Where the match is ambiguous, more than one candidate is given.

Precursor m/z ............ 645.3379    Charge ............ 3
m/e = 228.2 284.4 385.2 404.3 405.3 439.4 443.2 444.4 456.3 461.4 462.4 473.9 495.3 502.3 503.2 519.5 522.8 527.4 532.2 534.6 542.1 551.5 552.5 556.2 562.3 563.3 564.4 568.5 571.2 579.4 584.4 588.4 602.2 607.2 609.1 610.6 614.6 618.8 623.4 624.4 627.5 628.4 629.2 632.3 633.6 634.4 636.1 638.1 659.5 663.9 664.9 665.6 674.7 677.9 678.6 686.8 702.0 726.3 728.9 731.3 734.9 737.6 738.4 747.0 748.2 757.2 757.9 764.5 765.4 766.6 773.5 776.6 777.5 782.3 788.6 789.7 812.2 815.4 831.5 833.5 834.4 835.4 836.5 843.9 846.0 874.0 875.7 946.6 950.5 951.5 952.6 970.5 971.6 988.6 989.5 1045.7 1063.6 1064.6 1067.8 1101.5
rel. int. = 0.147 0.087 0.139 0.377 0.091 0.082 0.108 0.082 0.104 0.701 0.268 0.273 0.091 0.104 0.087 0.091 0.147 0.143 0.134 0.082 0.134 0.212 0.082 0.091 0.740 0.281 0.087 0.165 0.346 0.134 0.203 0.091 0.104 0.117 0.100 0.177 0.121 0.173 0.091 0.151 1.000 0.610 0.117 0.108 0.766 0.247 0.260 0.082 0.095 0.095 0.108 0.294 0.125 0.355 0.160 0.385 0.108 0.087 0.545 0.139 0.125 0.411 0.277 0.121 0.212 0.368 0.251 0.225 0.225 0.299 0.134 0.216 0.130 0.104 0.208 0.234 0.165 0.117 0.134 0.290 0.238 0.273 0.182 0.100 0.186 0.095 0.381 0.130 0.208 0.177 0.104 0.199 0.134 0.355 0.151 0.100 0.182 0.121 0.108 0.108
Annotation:
y4	404.3
y4 iso1	405.3
b5-18	456.3
y5	461.4
y5 iso1	462.4
y10^2+	473.9
b10^2+	551.5
y6	562.3
y6 iso1	563.3
b11-18^2+	571.2
b6	588.4
y12^2+	623.4
b13-18^2+	677.9
b13^2+	686.8
b14^2+	737.6
b15-18^2+	757.2
y8	776.6
y8 iso1	777.5
y9	833.5
y10	946.6
b9	988.6
b9 iso1	989.5
Potential peptides:
#1 STTLANTWIIGDVTGGTAR (prob. 99%)
Modified residues: none; Calculated mass: 1932.9905 Da; Precursor error: +0.7 ppm; Explained intensity: 31%; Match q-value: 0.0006

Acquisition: Organisms in this study: Bathymodiolus thermophilus and Bathymodiolus azoricus. Experimental condition: material: gill tissue. The digest was prepared with trypsin. The fragment scans are low resolution (about ±0.5 m/z).